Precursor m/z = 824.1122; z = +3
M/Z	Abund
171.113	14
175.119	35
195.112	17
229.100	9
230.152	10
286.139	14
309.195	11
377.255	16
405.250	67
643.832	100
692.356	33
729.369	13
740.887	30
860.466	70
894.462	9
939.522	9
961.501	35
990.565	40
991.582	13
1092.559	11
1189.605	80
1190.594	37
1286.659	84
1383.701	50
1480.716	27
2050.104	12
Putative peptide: VADATKPPPLPPPPMTPSAPYAVR
Estimated confidence: probable
Mods: none; Calculated mass: 2469.3090 Da; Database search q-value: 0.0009; Precursor neutral mass: 2469.315 Da; Residues whose order the peaks leave open: V1-A2, A4-L10, P17-V23
Marked peaks:
| m/z | ion |
|---|---|
| 175.119 | y1 |
| 860.466 | y8 |
| 961.501 | y9 |
| 1092.559 | y10 |
| 1189.605 | y11 |
| 1286.659 | y12 |
| 643.832 | y12++ |
| 1383.701 | y13 |
| 692.356 | y13++ |
| 740.887 | y14++ |
| 171.113 | b2 |
| 286.139 | b3 |
| 990.565 | b10 |
| 195.112 | int. PP |
| 229.100 | int. PM |
| 230.152 | int. TK |
| 405.250 | int. PPPL |

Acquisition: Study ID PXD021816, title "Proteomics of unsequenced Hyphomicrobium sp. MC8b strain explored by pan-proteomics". Sample source (organism): Hyphomicrobium sp. MC8b. The sample: strain: MC8b; material: cells; medium: mineral minimal medium; time: exponential phase; genome: PRJEB40967. Proteolytic enzyme: trypsin. Source instrument: Q Exactive HF.